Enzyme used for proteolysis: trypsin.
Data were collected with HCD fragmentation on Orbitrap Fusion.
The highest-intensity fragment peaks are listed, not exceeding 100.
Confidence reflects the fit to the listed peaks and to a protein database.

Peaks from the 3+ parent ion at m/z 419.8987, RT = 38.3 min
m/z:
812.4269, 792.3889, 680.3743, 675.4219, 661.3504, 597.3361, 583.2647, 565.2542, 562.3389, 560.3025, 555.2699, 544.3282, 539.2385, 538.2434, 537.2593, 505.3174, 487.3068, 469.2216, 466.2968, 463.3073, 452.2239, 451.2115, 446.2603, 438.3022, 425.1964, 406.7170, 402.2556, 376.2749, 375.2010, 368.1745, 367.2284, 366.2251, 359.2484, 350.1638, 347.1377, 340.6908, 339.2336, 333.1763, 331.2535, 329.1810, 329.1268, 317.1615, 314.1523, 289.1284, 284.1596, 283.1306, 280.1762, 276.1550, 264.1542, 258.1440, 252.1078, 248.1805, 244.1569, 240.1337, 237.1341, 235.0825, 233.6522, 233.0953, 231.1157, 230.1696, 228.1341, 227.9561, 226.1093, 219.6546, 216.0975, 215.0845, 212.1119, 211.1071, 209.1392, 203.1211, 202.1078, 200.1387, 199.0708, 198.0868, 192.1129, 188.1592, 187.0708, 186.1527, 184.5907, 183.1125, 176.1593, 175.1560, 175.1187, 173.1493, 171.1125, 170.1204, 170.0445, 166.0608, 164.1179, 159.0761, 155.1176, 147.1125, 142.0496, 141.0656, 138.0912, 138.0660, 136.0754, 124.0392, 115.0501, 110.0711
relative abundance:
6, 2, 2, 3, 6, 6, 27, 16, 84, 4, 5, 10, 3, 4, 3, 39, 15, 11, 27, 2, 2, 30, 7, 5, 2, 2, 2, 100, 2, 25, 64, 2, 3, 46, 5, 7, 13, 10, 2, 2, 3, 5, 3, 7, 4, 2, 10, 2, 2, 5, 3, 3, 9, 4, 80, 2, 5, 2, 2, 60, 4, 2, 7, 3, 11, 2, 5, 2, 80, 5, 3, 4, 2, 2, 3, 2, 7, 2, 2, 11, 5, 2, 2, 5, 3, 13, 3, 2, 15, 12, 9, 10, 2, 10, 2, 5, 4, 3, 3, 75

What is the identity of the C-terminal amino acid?
Residue: lysine (K).

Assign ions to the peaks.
{"376.2749": "y1", "505.3174": "y2", "562.3389": "y3", "675.4219": "y4", "237.1341": "b2", "368.1745": "b3", "184.5907": "b3 2+", "469.2216": "b4", "583.2647": "b5", "359.2484": "y1-NH3", "487.3068": "y2-H2O", "244.1569": "y2-H2O 2+", "544.3282": "y3-H2O", "350.1638": "b3-H2O", "451.2115": "b4-H2O", "226.1093": "b4-H2O 2+", "565.2542": "b5-H2O", "283.1306": "b5-H2O 2+", "209.1392": "a2", "555.2699": "a5", "159.0761": "internal GE-CO", "171.1125": "internal LG", "187.0708": "internal GE", "198.0868": "internal TN-H2O", "200.1387": "internal NL-CO", "203.1211": "internal VM-CO", "215.0845": "internal MT-H2O", "216.0975": "internal TN", "228.1341": "internal NL", "231.1157": "internal VM", "233.0953": "internal MT", "329.1268": "internal MTN-H2O", "329.1810": "internal TNL", "347.1377": "internal MTN", "110.0711": "imm H", "230.1696": "intact tag"}

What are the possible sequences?
HVMTNLGEK[TMT6plex]
Chance of being right: 0.99

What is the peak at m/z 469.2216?
The peak at m/z 469.2216 is assigned to b4, which represents the first 4 residues (HVMT), charge 1+.